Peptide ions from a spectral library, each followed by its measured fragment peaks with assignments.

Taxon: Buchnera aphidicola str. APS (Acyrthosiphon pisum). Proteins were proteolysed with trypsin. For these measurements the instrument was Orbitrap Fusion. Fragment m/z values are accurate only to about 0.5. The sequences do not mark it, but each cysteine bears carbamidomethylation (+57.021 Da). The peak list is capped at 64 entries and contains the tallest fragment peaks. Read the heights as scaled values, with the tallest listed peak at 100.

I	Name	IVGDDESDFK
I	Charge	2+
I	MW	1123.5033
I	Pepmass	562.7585
m/z (Th)  intensity  Ion
120.05  15  Imm-F
129.08  45  y1-H2O
130.09  18
131.13  8
136.10  20
147.06  19  y1
158.03  6
159.11  16
171.12  15
173.15  7
175.07  14
185.22  59  a2
186.11  9
187.17  10
197.16  9
199.18  9
213.13  19  b2
216.17  18
225.20  13
226.16  7
244.20  7
245.15  9
249.13  6
260.26  7
272.22  10
288.16  7
294.31  19  y2
333.15  10
360.13  8
371.27  8
404.47  11
417.22  9
431.64  7
446.35  7
447.35  9
454.64  7
496.25  10  y4
498.26  8
499.47  8
502.33  7
504.41  6
513.45  11
517.34  31
518.45  10
519.41  7
533.61  7
543.40  6
544.58  12
545.36  9
553.50  13
625.40  8  y5
630.49  8
632.42  7
676.77  8
740.35  9  y6
745.63  13
746.50  7
752.47  7
780.50  6
908.57  12
912.45  100  y8
913.36  17  y8+i
947.48  9
1011.52  28  y9
Posterior probability: 99%

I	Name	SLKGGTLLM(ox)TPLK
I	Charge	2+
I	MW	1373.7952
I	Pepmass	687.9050
m/z (Th)  intensity  Ion
120.17  11
129.09  100  y1-H2O
130.16  14
136.10  18
141.09  13
147.11  18  y1
157.04  13
169.10  11
173.07  22  a2
175.20  12
183.18  10  b2-H2O
185.15  28
187.11  13
199.21  11
201.09  20  b2
214.12  10
227.18  8
229.07  9
246.22  9
272.26  10
289.20  11
329.17  11  b3
346.96  11
357.20  29  y3
372.36  8
386.34  16  b4
390.30  8
443.24  10  b5
458.27  19  y4
470.69  9
471.33  12
514.31  11
556.01  17
557.24  8
570.50  9
579.13  17
585.81  9
587.92  51  y11(2+)
614.33  9
618.58  8
638.51  13
653.29  8
655.84  8
656.52  11
657.34  14  b7
658.32  9
659.46  30
660.56  11
661.41  8
667.92  10
669.10  11
670.07  25
673.38  10
679.40  12
699.47  8
718.42  11  y6
818.53  8
831.51  11  y7
982.73  29
983.59  11
989.74  12
1046.63  44  y10
1047.65  9  y10+i
1174.82  9  y11
Posterior probability: 99%

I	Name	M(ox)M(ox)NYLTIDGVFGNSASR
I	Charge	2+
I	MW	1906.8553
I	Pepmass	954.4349
m/z (Th)  intensity  Ion
129.23  43
136.14  44  Imm-Y
137.05  42
159.05  51
169.17  70
173.11  52
175.14  40  y1
187.16  50
199.21  43
203.19  45
213.19  43
215.24  39
251.12  46
258.44  39
274.07  40
290.26  46
295.23  46  b2
297.27  46
345.16  41
371.04  53
375.24  44
385.30  40
387.15  44
409.22  63  b3
423.50  40
424.31  47
511.42  42
530.70  46
540.08  41
545.52  43
572.27  74  b4
591.54  46
595.29  51
617.42  51
621.28  40
646.26  39
658.98  45
686.25  43
695.94  44
722.07  53
731.66  43
741.89  39
768.53  47
815.18  49
837.53  49  y8
849.51  50
894.53  96  y9
895.54  54  y9+i
897.79  69
905.09  53
922.46  40
939.70  44
941.32  45
946.52  53
1009.61  67  y10
1010.56  41  y10+i
1034.55  40
1057.19  40
1080.76  67
1122.51  54  y11
1125.86  46
1223.86  100  y12
1336.78  49  y13
1337.75  45  y13+i
Posterior probability: 99%